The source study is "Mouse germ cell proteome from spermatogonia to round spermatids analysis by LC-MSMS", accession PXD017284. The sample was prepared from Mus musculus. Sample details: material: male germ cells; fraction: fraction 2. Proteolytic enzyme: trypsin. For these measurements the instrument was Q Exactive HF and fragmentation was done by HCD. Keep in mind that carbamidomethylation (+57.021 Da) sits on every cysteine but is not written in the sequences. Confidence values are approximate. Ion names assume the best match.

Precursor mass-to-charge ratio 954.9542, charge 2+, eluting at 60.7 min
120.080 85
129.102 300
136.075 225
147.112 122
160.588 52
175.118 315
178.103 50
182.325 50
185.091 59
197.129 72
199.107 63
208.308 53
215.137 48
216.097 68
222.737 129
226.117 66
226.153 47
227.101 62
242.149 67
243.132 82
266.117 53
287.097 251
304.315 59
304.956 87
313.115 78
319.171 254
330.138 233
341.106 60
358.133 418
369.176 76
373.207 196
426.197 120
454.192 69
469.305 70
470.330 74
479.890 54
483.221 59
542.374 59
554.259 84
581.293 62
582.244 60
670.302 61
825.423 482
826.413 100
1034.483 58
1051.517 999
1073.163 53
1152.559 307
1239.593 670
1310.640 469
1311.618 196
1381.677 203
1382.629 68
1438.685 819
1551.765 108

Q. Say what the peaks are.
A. 120.080: immonium F, 136.075: immonium Y, 175.118: y1, 199.107: int. TP, 227.101: int. PE, 242.149: int. ALG, 287.097: b3, 319.171: y3, 330.138: a4, 341.106: b4-NH3, 358.133: b4, 454.192: b5-NH3, 581.293: y5, 582.244: b7-NH3, 670.302: b8, 825.423: y7, 1034.483: y9-NH3, 1051.517: y9, 1152.559: y10, 1239.593: y11, 1310.640: y12, 1381.677: y13, 1438.685: y14, 1551.765: y15

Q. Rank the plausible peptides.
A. GDNALGAASTPEPFYVGSR
Match confidence: almost certain, 99%

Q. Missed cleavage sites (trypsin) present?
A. There are none.

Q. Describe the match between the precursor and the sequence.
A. The calculated m/z comes out at 954.9580, for an error of -3.9 ppm.